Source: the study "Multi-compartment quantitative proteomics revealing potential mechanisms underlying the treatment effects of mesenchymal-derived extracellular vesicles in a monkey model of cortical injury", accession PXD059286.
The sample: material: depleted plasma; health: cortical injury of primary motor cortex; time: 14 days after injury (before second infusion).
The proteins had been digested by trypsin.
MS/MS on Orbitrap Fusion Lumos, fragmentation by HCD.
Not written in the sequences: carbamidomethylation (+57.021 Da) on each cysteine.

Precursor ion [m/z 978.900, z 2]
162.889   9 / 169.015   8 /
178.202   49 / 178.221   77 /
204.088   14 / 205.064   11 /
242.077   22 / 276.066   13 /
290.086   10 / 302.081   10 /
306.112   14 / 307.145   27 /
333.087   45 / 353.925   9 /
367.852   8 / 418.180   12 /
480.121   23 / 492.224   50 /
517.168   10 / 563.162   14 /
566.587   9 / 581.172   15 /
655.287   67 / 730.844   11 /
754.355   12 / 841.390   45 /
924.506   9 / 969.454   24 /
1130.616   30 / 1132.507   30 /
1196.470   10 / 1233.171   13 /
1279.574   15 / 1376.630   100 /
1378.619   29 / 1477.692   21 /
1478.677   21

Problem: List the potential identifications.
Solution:
* DCGM(ox)TPFYQSVYGQCK, 0.99

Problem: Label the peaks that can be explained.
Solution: 307.145 y2, 492.224 y4, 655.287 y5, 754.355 y6, 841.390 y7, 969.454 y8, 1132.507 y9, 1279.574 y10, 1376.630 y11, 1477.692 y12, 276.066 b2, 333.087 b3, 480.121 b4, 581.172 b5, 418.180 y3-NH3, 517.168 b5-CH4SO, 563.162 b5-H2O, 205.064 int GM(ox), 306.112 int GM(ox)T